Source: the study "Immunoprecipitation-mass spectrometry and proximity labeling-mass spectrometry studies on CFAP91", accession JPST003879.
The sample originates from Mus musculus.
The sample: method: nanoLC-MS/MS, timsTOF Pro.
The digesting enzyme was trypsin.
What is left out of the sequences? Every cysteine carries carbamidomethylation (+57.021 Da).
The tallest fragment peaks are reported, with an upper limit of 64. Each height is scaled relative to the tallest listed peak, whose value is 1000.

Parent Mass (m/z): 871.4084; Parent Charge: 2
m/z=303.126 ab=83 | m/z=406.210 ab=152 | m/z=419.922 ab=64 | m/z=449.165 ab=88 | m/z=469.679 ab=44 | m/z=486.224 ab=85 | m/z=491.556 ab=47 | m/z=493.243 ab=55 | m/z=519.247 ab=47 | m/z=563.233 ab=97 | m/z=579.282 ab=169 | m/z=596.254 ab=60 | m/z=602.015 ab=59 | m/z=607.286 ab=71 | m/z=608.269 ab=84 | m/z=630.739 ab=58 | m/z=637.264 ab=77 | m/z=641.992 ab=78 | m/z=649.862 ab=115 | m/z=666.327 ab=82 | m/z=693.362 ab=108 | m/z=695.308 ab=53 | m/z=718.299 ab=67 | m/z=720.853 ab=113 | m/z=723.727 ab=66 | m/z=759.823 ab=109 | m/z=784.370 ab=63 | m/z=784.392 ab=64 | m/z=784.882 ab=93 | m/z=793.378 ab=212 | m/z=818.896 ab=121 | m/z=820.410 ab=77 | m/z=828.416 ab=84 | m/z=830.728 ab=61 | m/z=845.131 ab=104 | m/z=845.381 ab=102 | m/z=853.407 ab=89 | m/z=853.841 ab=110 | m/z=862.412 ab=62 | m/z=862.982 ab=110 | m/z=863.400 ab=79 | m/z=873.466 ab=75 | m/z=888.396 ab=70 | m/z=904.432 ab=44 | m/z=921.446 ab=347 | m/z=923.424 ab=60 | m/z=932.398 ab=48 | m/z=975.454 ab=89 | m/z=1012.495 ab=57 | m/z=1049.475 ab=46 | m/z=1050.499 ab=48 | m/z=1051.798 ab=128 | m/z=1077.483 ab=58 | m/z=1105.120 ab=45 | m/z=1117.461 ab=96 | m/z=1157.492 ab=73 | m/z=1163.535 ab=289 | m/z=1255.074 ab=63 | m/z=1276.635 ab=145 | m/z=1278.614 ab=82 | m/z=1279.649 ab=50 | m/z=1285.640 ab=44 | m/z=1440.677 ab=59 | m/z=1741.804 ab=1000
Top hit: SSQYLNQQQTASVCK [firm, 99%]
PTMs: only the fixed ones
Chemical formula: C71H116N22O27S
Mass error: -4.5 ppm
Explained intensity: 46%
Protein: Poly(ADP-ribose) glycohydrolase (Parg, O88622)
Precursor neutral mass: 1740.802 Da
Ion assignments: 303.126 = b3+; 406.210 = y3+; 449.165 = b4-NH3+; 486.224 = internal QQQT; 493.243 = y4+; 579.282 = b5+; 784.370 = y13++; 793.378 = y7+; 818.896 = y14-H2O++; 862.412 = p-H2O++; 904.432 = y8-NH3+; 921.446 = y8+; 932.398 = b8-NH3+; 1077.483 = b9+; 1163.535 = y10+; 1276.635 = y11+; 1741.804 = p+